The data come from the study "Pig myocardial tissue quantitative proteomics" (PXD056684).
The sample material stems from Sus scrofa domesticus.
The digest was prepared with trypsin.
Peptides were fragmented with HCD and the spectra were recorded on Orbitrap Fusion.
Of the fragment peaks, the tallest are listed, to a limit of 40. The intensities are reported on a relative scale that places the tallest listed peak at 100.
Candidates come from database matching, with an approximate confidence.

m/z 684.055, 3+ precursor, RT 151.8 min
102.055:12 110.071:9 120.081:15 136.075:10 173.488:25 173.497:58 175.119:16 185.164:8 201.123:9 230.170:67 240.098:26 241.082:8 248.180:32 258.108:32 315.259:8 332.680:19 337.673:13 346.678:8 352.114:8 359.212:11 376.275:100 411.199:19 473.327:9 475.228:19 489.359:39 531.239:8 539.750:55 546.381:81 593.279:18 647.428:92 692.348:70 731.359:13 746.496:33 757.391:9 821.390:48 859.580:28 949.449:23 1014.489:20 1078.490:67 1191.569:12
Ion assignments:
ion	m/z
y1 +K(tmt)	376.275
y2 +I	489.359
y3 +G	546.381
y4 +T	647.428
y5 +V	746.496
y6 +L	859.580
b1 +(tmt)-E	359.212
b3 +M(ox)S	593.279
b4 +V	692.348
b5 +E	821.390
b6 +Q	949.449
b7 +E	1078.490
b8 +I	1191.569
b5-CH4SO	757.391
b7-CH4SO	1014.489
VT internal	201.123
EQ-H2O internal	240.098
EQ internal	258.108
immonium E	102.055
cleaved tag	230.170
Assignment: (tmt)-EM(ox)SVEQEILVTGIK(tmt), almost certain, 99%
Chemical formula: C84[13C]8H158N18[15N]2O29S | Intensity explained: 69% | Backbone bonds with an ion: 12 of 13 | Neutral mass: 2049.143 Da | Termini: one end was not made by the enzyme